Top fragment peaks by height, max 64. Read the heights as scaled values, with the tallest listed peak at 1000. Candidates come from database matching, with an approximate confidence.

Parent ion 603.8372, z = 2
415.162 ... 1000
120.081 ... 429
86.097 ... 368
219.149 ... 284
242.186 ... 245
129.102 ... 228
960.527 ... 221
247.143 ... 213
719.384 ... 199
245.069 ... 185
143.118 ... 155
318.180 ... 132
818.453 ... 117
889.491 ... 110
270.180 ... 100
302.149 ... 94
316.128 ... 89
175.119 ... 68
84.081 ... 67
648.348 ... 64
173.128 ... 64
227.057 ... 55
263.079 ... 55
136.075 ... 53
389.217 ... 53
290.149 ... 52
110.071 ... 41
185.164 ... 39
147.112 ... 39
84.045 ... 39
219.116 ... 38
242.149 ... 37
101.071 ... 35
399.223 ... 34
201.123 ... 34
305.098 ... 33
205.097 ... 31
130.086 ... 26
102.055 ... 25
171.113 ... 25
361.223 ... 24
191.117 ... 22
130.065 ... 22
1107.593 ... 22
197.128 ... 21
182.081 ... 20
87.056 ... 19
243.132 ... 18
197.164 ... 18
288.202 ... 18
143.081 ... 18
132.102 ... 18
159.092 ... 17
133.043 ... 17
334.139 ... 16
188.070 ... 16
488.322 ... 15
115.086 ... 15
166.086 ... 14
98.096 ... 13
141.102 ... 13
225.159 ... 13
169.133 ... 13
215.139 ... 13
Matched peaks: 175.12 -> y1, 288.20 -> y2, 488.32 -> y4, 648.35 -> y5, 719.38 -> y6, 818.45 -> y7, 889.49 -> y8, 960.53 -> y9, 1107.59 -> y10, 247.14 -> b2, 318.18 -> b3, 389.22 -> b4, 219.15 -> a2, 361.22 -> a4, 115.09 -> internal AA-CO, 143.08 -> internal AA, 143.12 -> internal AV-CO, 171.11 -> internal AV, 173.13 -> internal TV-CO, 201.12 -> internal TV, 242.15 -> internal AAV, 290.15 -> internal FAA, 86.10 -> imm. L/I, 120.08 -> imm. F, 133.04 -> imm. C(cam)
Top hit: VFAAVAC[+57.0215]TVLR [secure]
Modified residues: carbamidomethylation on C7; Precursor neutral mass: 1205.660 Da; Termini: one end was not made by the enzyme

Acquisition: Sample conditions: material: liver. Cleavage enzyme: trypsin. The fragments were produced by HCD.